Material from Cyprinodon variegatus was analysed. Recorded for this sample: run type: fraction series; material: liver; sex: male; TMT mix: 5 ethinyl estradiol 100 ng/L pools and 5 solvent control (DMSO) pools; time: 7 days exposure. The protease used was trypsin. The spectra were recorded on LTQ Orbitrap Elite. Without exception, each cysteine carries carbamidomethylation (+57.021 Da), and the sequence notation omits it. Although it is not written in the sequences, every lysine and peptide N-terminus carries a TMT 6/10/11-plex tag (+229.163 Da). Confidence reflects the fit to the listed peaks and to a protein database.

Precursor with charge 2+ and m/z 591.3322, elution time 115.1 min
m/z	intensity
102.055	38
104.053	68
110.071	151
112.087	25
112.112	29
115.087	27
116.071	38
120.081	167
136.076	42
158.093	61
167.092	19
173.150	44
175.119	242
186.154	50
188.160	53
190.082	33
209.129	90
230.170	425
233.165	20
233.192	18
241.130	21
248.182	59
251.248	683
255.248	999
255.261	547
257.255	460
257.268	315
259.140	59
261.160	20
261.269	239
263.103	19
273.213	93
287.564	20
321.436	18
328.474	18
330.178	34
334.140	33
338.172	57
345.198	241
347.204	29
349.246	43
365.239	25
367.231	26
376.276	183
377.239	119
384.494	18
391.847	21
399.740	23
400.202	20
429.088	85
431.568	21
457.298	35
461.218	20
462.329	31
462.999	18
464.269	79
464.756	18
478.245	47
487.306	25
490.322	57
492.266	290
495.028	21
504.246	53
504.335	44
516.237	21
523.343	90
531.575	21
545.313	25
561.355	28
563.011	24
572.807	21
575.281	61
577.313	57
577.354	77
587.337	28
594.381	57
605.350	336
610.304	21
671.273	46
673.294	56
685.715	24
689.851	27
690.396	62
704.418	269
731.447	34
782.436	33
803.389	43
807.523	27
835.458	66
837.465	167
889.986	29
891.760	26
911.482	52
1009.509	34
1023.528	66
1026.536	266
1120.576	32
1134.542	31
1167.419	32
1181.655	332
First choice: DFIVMATR
Reliability: very strong, 99%
Mods: only the fixed ones
Calculated monoisotopic mass: 1180.6477 Da
Mass error: +1.8 ppm
Bond coverage: 6 of 7
Organism: Cyprinodon variegatus
Order not fixed by the main ion series: A6-T7
Peaks accounted for:
104.053  immonium M
112.087  immonium R-NH3
120.081  immonium F
158.093  y1-NH3
175.119  y1
230.170  intact tag
259.140  y2-NH3
330.178  y3-NH3
345.198  b1
347.204  y3
461.218  y4-NH3
464.269  a2
478.245  y4
492.266  b2
577.313  y5
577.354  a3
587.337  b3-H2O
605.350  b3
690.396  y6
704.418  b4
835.458  b5
837.465  y7
1181.655  prec